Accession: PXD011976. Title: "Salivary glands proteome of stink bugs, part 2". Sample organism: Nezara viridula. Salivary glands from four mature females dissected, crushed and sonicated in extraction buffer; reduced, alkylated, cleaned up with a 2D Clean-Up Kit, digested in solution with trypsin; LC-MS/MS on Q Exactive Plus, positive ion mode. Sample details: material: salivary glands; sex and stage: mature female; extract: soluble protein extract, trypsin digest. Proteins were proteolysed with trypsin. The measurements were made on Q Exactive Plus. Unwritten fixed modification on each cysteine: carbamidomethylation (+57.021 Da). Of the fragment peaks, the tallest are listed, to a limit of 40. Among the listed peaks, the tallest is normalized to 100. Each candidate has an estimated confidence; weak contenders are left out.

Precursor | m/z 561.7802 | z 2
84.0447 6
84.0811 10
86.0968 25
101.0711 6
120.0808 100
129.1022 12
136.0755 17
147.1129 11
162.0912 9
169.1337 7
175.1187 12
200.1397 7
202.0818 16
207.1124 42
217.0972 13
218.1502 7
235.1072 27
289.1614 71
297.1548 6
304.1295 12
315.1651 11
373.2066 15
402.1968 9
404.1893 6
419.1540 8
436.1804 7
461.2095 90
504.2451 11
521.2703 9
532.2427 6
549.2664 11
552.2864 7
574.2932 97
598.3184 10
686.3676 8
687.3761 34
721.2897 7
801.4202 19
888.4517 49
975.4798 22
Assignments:
- 175.1187: y1
- 289.1614: y2
- 404.1893: y3
- 461.2095: y4
- 574.2932: y5
- 687.3761: y6
- 801.4202: y7
- 888.4517: y8
- 975.4798: y9
- 235.1072: b2
- 436.1804: b4
- 549.2664: b5
- 217.0972: b2-18
- 304.1295: b3-18
- 419.1540: b4-17
- 532.2427: b5-17
- 207.1124: a2
- 521.2703: a5
- 202.0818: int(SN)
- 297.1548: int(SNL-18)
- 315.1651: int(SNL)
- 402.1968: int(SSNL)
- 86.0968: imm L/I
- 120.0808: imm F
Putative peptide: FSSNLIGDNR
Probability: 99%
Other possibilities: none in contention
Modified residues: none; Chemical formula: C47H75N15O17; Monoisotopic mass: 1121.5465 Da; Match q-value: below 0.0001; Species: Nezara viridula; Observed mass: 1121.546 Da; Order not shown by the fragments: none